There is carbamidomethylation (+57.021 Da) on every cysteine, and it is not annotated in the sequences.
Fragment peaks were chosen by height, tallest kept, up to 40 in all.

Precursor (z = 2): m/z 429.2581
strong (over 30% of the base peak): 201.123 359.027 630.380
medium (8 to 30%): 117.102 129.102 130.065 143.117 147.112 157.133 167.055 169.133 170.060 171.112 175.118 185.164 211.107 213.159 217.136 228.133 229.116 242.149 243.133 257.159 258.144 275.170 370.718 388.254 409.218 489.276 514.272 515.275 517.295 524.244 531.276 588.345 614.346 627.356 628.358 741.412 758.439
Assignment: VQLELQK (very strong, 99%)
Formula: C38H68N10O12
Theoretical neutral mass: 856.5018 Da
Bonds covered: 6 of 6
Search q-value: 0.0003
Residues whose order the peaks leave open: none
Matched peaks:
y1-H2O	129.102
y1	147.112
b2-NH3	211.107
b2	228.133
y2-H2O	257.159
y2-NH3	258.144
y2	275.170
y6-H2O++	370.718
y3	388.254
y4	517.295
y5	630.380
y6-NH3	741.412
y6	758.439

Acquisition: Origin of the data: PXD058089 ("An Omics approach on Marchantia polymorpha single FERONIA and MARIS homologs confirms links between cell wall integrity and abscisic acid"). The sample originates from Marchantia polymorpha. Conditions of this sample: run type: fraction series; material: thallus with rhizoids; pooled conditions: Tak-1, Tak-2, Mpfer-1, Mpmri-1; extract: strong cation exchange fractionation; fraction: SCX fraction 6. For digestion, trypsin was used. Precursors were fragmented using HCD; instrument: Q Exactive Plus.